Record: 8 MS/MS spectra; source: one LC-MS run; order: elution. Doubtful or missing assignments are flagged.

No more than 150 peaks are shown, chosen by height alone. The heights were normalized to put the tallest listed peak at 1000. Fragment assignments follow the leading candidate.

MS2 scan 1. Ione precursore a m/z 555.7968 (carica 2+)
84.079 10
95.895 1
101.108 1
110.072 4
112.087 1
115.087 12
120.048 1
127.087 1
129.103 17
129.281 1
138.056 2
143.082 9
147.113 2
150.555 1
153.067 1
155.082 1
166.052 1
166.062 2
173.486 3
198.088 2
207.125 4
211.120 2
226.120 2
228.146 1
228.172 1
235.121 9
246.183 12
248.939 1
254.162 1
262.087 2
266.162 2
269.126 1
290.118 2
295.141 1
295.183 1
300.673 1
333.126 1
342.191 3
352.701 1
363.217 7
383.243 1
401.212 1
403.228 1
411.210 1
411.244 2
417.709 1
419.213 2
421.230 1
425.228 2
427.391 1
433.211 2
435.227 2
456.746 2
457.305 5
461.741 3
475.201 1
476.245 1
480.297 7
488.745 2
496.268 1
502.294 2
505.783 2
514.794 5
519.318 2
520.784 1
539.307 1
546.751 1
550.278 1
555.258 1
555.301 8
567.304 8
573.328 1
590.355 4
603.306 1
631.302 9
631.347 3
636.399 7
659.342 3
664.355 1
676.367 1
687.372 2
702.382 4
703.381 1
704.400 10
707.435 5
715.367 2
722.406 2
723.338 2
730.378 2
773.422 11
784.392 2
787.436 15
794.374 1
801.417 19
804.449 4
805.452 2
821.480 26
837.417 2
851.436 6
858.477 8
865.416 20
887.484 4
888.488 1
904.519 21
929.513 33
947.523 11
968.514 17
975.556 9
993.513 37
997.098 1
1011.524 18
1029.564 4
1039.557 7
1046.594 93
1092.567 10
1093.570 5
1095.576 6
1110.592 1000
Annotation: 246.183 = y2, 383.243 = y3, 480.297 = y4, 636.399 = y5, 707.435 = y6, 821.480 = y7, 411.244 = y7 2+, 968.514 = y8, 1039.557 = y9, 143.082 = b2, 290.118 = b3, 475.201 = b5, 631.302 = b6, 865.416 = b8, 433.211 = b8 2+, 993.513 = b9, 228.172 = y2-H2O, 804.449 = y7-NH3, 904.519 = y8-CH4SO, 476.245 = y8-NH3 2+, 975.556 = y9-CH4SO, 226.120 = b3-CH4SO, 567.304 = b6-CH4SO, 664.355 = b7-CH4SO, 801.417 = b8-CH4SO, 929.513 = b9-CH4SO, 488.745 = b9-NH3 2+, 115.087 = a2, 603.306 = a6, 837.417 = a8, 1110.592 = parent, 101.108 = immonium K, 110.072 = immonium H, 112.087 = immonium R-NH3, 805.452 = y7-NH3 13C
Proposed peptide: AAM(ox)NARPHKV (confidence 90%)

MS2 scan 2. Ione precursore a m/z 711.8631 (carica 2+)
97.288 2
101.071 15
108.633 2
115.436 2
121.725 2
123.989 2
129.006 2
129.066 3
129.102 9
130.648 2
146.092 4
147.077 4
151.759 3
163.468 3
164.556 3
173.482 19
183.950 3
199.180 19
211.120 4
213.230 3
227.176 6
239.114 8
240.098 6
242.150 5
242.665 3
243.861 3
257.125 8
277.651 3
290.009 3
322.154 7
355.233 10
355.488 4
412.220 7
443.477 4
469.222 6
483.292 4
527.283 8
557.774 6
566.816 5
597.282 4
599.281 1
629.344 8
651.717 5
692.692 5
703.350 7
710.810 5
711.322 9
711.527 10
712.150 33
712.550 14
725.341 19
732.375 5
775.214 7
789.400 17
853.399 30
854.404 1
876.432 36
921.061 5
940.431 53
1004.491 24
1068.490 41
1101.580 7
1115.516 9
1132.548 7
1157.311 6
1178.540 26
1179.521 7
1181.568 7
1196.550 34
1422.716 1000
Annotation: 322.154 = y2, 469.222 = y3, 597.282 = y4, 725.341 = y5, 853.399 = y7, 940.431 = y8, 1068.490 = y9, 1196.550 = y10, 227.176 = b2, 355.233 = b3, 483.292 = b4, 629.344 = b11 2+, 732.375 = y6-CH4SO, 789.400 = y7-CH4SO, 876.432 = y8-CH4SO, 1004.491 = y9-CH4SO, 1132.548 = y10-CH4SO, 1178.540 = y10-H2O, 1179.521 = y10-NH3, 199.180 = a2, 703.350 = parent-NH3 2+, 1422.716 = parent, 101.071 = immonium Q, 854.404 = y7 13C
Proposed peptide: LLQQSGAQQFRM(ox) (confidence 90%)

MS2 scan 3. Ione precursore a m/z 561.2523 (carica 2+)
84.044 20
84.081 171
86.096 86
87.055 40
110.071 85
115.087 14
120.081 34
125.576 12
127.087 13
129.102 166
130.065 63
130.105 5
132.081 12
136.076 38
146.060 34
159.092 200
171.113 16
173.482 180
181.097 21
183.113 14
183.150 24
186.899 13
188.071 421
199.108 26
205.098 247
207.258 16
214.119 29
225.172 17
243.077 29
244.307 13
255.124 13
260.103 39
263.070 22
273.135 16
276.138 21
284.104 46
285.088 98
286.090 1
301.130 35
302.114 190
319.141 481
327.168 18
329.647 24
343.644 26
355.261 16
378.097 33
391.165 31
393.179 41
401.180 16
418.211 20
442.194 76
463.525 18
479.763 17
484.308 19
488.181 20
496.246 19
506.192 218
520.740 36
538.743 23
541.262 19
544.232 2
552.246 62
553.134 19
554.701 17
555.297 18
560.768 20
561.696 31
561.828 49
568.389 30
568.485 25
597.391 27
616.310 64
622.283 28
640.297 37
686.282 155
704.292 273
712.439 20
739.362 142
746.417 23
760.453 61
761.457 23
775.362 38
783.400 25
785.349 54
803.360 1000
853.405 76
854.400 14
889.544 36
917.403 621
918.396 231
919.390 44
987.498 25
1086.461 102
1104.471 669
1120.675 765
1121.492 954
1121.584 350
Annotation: 205.098 = y1, 319.141 = y2, 418.211 = y3, 616.310 = y5, 276.138 = b2, 391.165 = b3, 506.192 = b4, 704.292 = b6, 803.360 = b7, 917.403 = b8, 301.130 = y2-H2O, 302.114 = y2-NH3, 401.180 = y3-NH3, 327.168 = b3-CH4SO, 442.194 = b4-CH4SO, 488.181 = b4-H2O, 640.297 = b6-CH4SO, 686.282 = b6-H2O, 343.644 = b6-H2O 2+, 739.362 = b7-CH4SO, 785.349 = b7-H2O, 393.179 = b7-H2O 2+, 853.405 = b8-CH4SO, 775.362 = a7, 552.246 = parent-H2O 2+, 1121.492 = parent, 378.097 = int. M(ox)DD, 84.081 = immonium K-NH3, 87.055 = immonium N, 159.092 = immonium W
Proposed peptide: KM(ox)DDPTVNW (confidence 99%)

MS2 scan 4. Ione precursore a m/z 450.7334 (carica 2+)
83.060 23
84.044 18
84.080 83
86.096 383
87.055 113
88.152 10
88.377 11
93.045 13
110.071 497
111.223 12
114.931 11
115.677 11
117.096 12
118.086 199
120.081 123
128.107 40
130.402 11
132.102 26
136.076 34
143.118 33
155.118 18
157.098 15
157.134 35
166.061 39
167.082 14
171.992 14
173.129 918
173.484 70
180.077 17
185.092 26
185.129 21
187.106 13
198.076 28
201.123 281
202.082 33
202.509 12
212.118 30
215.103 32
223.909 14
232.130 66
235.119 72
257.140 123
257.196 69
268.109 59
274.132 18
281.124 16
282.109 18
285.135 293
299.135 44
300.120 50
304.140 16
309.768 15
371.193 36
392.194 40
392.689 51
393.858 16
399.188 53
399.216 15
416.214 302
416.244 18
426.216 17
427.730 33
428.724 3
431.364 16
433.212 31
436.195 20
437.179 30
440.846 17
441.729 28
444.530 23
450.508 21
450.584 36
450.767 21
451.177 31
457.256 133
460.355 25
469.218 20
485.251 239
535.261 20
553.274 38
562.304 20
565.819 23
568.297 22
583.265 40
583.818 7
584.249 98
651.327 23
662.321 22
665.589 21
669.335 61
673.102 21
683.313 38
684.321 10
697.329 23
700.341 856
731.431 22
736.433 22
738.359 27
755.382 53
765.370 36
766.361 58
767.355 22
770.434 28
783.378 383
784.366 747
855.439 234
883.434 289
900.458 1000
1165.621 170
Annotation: 118.086 = y1, 232.130 = y2, 416.214 = y4, 553.274 = y5, 700.341 = y6, 201.123 = b2, 485.251 = b4, 669.335 = b6, 783.378 = b7, 392.194 = b7 2+, 215.103 = y2-NH3, 399.188 = y4-NH3, 535.261 = y5-H2O, 683.313 = y6-NH3, 651.327 = b6-H2O, 765.370 = b7-H2O, 173.129 = a2, 457.256 = a4, 755.382 = a7, 441.729 = parent-H2O 2+, 900.458 = parent, 157.098 = int. PS-CO, 167.082 = int. PS-H2O, 185.092 = int. PS, 202.082 = int. SN, 235.119 = int. HP, 257.140 = int. FH-CO, 281.124 = int. PSN-H2O, 285.135 = int. FH, 299.135 = int. PSN, 436.195 = int. HPSN, 469.218 = int. FHPS, 86.096 = immonium L/I, 87.055 = immonium N, 110.071 = immonium H, 120.081 = immonium F, 684.321 = y6-NH3 13C
Proposed peptide: SLFHPSNV (confidence 99%)

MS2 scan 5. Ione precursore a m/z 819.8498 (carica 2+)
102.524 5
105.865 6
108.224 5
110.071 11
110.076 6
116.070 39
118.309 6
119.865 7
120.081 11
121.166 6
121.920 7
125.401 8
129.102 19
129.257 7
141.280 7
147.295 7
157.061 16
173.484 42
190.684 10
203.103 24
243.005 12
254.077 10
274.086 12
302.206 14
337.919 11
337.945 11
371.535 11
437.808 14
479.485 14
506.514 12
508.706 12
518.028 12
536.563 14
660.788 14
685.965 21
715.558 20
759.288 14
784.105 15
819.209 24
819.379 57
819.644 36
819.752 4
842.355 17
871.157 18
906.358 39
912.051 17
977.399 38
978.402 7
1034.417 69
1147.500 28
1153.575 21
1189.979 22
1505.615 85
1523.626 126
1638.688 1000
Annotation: 116.070 = y1, 203.103 = y2, 759.288 = b8, 906.358 = b9, 977.399 = b10, 1034.417 = b11, 1147.500 = b12, 1523.626 = b16, 842.355 = b9-CH4SO, 508.706 = b11-H2O 2+, 1505.615 = b16-H2O, 1638.688 = parent, 110.071 = immonium H, 120.081 = immonium F, 978.402 = b10 13C
Proposed peptide: AMM(ox)HGGTGFAGIDSSSP (confidence 45%); AM(ox)MHGGTGFAGIDSSSP (confidence 45%)

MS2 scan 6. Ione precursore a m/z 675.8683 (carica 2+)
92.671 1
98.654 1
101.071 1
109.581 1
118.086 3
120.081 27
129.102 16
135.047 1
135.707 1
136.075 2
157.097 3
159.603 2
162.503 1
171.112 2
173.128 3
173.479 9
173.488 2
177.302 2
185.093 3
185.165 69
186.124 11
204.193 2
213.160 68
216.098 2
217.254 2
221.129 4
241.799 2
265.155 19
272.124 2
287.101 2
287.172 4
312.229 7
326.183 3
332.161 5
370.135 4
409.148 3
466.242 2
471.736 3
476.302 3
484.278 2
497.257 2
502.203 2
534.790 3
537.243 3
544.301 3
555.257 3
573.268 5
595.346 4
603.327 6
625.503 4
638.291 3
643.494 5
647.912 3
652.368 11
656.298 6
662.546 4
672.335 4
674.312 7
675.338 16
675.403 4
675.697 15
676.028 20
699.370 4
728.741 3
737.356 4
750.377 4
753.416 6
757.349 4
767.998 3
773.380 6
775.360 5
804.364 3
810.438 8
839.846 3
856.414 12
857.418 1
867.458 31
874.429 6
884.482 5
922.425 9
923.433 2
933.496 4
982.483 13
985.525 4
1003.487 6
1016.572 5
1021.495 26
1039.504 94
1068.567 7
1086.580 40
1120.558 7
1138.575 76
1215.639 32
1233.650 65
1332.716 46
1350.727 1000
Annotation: 118.086 = y1, 265.155 = y2, 595.346 = y5, 652.368 = y6, 753.416 = y7, 810.438 = y8, 867.458 = y9, 982.483 = y10, 1039.504 = y11, 1138.575 = y12, 213.160 = b2, 312.229 = b3, 484.278 = b5, 699.370 = b8, 884.482 = b10, 985.525 = b11, 1086.580 = b12, 1233.650 = b13, 1021.495 = y11-H2O, 1120.558 = y12-H2O, 1068.567 = b12-H2O, 534.790 = b12-H2O 2+, 1215.639 = b13-H2O, 185.165 = a2, 1350.727 = parent, 216.098 = int. GGT, 272.124 = int. VGD, 287.101 = int. GDGG, 287.172 = int. TGK, 120.081 = immonium F
Proposed peptide: VLVGDGGTGKTTFV (confidence 99%)

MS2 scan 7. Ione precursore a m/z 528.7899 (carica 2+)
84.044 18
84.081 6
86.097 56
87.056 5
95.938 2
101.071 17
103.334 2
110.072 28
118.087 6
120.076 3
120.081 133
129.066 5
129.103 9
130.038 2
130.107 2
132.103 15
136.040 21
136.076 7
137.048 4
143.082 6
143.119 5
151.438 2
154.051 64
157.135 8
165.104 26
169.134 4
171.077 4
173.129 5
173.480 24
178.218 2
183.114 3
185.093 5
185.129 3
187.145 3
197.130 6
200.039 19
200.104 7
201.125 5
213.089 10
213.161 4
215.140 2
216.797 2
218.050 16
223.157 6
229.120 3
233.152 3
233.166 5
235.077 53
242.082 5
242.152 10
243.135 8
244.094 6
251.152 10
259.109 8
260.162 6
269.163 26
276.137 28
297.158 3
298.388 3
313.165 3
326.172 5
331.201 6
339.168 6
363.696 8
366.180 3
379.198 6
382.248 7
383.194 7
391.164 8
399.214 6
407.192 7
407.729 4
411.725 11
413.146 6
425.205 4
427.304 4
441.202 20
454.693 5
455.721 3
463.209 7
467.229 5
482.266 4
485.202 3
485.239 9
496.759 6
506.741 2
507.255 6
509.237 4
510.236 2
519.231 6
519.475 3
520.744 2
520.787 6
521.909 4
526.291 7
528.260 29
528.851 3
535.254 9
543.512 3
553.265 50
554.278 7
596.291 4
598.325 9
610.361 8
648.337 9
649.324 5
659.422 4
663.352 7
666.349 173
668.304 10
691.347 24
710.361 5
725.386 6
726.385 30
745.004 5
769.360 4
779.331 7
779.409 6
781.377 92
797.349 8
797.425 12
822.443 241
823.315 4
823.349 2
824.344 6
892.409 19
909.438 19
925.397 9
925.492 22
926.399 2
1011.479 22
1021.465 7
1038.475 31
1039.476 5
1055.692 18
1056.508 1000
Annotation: 132.103 = y1, 260.162 = y2, 331.201 = y3, 242.152 = b2, 485.239 = b4, 598.325 = b5, 726.385 = b6, 797.425 = b7, 925.492 = b8, 243.135 = y2-NH3, 339.168 = b3-NH3, 467.229 = b4-H2O, 779.409 = b7-H2O, 101.071 = a1, 84.044 = immonium E-H2O, 86.097 = immonium L/I, 87.056 = immonium N
Proposed peptide: QLNELQAQL (confidence 85%); another sequence or form (confidence 15%)

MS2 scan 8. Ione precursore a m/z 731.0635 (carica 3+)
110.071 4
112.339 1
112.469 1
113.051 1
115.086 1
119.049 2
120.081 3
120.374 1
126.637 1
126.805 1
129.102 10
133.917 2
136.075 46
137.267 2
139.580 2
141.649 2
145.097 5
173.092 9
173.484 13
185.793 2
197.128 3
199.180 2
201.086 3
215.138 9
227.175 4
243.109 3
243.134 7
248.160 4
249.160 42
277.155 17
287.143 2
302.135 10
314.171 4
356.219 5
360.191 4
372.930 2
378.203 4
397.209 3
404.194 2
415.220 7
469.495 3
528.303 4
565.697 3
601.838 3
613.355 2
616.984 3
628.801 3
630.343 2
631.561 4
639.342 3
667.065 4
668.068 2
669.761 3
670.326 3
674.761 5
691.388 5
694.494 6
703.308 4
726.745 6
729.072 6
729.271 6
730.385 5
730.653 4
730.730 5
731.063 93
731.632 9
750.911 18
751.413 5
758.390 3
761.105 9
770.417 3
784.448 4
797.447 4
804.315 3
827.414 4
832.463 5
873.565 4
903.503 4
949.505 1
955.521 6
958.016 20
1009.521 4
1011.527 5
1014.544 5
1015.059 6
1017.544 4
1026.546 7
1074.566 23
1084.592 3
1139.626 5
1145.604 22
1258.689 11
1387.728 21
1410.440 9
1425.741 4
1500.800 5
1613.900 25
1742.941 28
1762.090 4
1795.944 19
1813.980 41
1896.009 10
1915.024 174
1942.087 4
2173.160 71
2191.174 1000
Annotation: 248.160 = y2, 832.463 = y7, 903.503 = y8, 1017.544 = y9, 1074.566 = y10, 1145.604 = y11, 1258.689 = y12, 1387.728 = y13, 750.911 = y14 2+, 1613.900 = y15, 1742.941 = y16, 1813.980 = y17, 1915.024 = y18, 958.016 = y18 2+, 277.155 = b2, 378.203 = b3, 949.505 = y18-NH3 2+, 360.191 = b3-H2O, 249.160 = a2, 731.063 = parent 3+, 2191.174 = parent, 243.109 = int. AGN, 302.135 = int. TAE, 314.171 = int. AEI, 356.219 = int. EIL, 415.220 = int. LTAE, 136.075 = immonium Y, 751.413 = y14 2+ 13C
Proposed peptide: YLTAEILELAGNAARDNKKT (confidence 90%)

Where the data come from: The sample was prepared from Homo sapiens. The peptides under study were measured in the absence of a protease digestion step. The instrument in this experiment was Orbitrap Fusion.